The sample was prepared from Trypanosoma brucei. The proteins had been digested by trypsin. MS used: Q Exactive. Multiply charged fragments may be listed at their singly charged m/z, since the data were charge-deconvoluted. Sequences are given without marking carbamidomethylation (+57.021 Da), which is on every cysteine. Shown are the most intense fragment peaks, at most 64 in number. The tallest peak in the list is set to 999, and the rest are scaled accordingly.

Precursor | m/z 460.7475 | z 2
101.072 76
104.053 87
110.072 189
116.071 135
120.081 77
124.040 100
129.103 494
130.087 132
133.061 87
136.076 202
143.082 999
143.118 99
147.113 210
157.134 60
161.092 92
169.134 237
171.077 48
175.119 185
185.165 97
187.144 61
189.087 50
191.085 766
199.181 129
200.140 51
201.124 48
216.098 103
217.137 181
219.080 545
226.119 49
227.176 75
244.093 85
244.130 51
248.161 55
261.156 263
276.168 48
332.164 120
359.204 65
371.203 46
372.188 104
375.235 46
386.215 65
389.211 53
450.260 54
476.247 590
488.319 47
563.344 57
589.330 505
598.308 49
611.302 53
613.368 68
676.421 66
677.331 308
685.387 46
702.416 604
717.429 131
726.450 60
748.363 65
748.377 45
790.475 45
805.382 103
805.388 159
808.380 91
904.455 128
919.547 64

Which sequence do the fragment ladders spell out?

The precursor at m/z 460.7475 with charge 2+ has a neutral mass of 919.480 Da.

y series, reading in from the C-terminus, initial value water plus a proton (19.018):
y1 147.113: +128.095 = K
y2 261.156: +114.043 = N
y3 389.211: +128.055 = Q
y4 476.247: +87.036 = S
y5 589.330: +113.083 = L/I
y6 702.416: +113.086 = L/I
From the end of the y ladder to the whole peptide (MH+): 218.07 = possibly A + M(+15.99), or M + S

b series (read from the N-terminus; start 1.007, a proton):
b2 219.080: +218.073 = possibly A + M(+15.99), or M + S
b3 332.164: +113.084 = L/I

Putting the steps together: (218.073 Da)LLSQNK. This is not a full sequence. Read L as L or I.

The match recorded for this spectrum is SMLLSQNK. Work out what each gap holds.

218.073: SM, 218.073 by calculation
Total: 919.480 Da calculated, 919.480 Da from the precursor.

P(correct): 99%
Peak assignments: 101.07 -> immonium Q; 104.05 -> immonium M; 129.10 -> y1-H2O; 130.09 -> y1-NH3; 147.11 -> y1; 191.09 -> a2; 199.18 -> internal LL-CO; 201.12 -> internal LS; 216.10 -> internal SQ; 219.08 -> b2; 227.18 -> internal LL; 244.13 -> y2-NH3; 261.16 -> y2; 332.16 -> b3; 371.20 -> y3-H2O; 372.19 -> y3-NH3; 389.21 -> y3; 476.25 -> y4; 589.33 -> y5; 685.39 -> y6-NH3; 702.42 -> y6